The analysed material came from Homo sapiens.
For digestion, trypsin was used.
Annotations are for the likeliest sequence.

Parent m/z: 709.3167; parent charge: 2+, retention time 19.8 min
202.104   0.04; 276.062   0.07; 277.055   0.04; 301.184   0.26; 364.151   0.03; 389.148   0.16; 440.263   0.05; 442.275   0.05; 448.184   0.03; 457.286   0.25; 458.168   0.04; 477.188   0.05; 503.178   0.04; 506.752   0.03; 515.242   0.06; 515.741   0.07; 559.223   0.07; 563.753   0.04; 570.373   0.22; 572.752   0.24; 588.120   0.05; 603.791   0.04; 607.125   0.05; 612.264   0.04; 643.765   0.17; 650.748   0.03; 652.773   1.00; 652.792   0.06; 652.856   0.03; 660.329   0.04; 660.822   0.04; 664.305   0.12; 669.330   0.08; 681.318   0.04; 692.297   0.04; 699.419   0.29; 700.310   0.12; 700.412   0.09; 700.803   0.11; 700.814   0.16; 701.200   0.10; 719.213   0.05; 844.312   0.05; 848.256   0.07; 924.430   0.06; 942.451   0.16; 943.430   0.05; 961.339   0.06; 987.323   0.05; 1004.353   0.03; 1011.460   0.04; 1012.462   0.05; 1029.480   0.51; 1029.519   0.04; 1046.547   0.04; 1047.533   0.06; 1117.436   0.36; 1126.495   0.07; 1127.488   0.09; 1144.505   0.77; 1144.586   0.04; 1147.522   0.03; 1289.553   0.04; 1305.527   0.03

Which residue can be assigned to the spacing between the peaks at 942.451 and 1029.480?
The difference is 87.029, which corresponds to serine (S), residue mass 87.032.

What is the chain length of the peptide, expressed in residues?
11 residues long.

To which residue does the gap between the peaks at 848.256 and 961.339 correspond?
Gap: 113.083 | Match: leucine or isoleucine (L/I) | Residue mass: 113.084

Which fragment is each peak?
* 301.184 = y3
* 389.148 = b3
* 440.263 = y4-NH3
* 457.286 = y4
* 458.168 = b4-H2O
* 515.242 = y8++
* 515.741 = y8++ isotope
* 559.223 = b8++
* 563.753 = y9-H2O++
* 570.373 = y5
* 572.752 = y9++
* 643.765 = y10-H2O++
* 652.773 = y10++
* 660.329 = prec-H3PO4++
* 699.419 = y6
* 700.310 = prec-H2O++
* 700.803 = prec-NH3++
* 700.814 = prec-H2O++ isotope
* 701.200 = b5-H2O
* 719.213 = b5
* 848.256 = b6
* 924.430 = y7-H2O
* 942.451 = y7
* 961.339 = b7
* 1011.460 = y8-H2O
* 1012.462 = y8-NH3
* 1029.480 = y8
* 1117.436 = b8
* 1126.495 = y9-H2O
* 1127.488 = y9-NH3
* 1144.505 = y9

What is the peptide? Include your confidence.
LC[+57.0215]DSY[+79.9663]EIRPGK - high, 99%

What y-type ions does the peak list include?
y3, y4, y5, y6, y7, y8, y9 and y10.

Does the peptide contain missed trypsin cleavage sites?
No missed cleavages.